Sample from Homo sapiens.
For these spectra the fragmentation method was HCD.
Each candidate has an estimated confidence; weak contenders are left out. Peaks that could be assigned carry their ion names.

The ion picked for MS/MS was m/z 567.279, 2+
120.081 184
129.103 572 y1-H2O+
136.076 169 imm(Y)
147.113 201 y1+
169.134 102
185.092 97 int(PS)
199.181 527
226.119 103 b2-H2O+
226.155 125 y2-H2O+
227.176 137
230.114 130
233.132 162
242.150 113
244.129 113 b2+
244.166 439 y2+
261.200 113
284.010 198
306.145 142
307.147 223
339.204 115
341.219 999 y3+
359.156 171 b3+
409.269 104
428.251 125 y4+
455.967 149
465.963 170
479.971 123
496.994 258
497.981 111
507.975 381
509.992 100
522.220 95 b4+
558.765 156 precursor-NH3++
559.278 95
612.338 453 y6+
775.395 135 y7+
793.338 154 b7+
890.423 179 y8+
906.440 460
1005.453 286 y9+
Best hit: KDDYPSSPPK
How sure: 99%
Mods: none
Molecular formula: C50H76N12O18
Calculated mass: 1132.5401 Da
Share of listed intensity explained: 53%
Cleavages seen: 8 of 9
Source protein: SUMO-conjugating enzyme UBC9 (UBE2I, P63279)
Residues the ladder does not order: P5-S6